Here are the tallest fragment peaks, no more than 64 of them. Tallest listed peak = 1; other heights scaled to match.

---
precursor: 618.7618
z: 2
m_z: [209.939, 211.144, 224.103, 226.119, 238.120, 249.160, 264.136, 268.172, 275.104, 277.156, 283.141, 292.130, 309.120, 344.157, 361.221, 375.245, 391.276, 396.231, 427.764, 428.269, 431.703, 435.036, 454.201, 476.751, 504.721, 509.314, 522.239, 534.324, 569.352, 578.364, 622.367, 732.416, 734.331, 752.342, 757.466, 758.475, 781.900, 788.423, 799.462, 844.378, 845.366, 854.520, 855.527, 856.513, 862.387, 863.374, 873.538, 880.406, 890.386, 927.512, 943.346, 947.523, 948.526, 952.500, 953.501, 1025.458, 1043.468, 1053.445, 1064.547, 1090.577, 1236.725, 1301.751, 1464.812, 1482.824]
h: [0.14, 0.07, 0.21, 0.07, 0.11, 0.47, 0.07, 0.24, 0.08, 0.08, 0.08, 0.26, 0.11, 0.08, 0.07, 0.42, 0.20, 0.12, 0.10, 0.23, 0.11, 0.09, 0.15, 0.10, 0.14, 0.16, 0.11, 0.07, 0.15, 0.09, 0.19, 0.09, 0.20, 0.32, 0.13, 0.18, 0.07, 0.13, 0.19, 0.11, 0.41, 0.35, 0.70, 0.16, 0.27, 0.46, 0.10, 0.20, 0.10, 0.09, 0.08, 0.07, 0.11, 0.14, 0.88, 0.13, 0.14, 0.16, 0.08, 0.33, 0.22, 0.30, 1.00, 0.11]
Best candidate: IY(+79.97)QY(+79.97)IQSR(+6.02) (good)
Mods: phosphorylation on Y2, phosphorylation on Y4 and a heavy SILAC label on R8
Chemical formula: C43[13C]6H77N13O20P2
Share of listed intensity explained: 17%
Precursor neutral mass: 1235.509 Da
Interpreted peaks: 268.172 [y2], 396.231 [y3], 431.703 [y6-H2O++], 509.314 [y4], 734.331 [y5-H2O], 752.342 [y5], 862.387 [y6-H2O], 863.374 [y6-NH3], 880.406 [y6]

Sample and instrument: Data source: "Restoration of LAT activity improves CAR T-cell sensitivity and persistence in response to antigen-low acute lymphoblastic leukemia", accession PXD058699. The sample material stems from Homo sapiens. Protein digestion was performed with trypsin. Instrument used: Q Exactive HF-X. Fragment m/z values are singly charged equivalents where a charge could be assigned, and as recorded otherwise.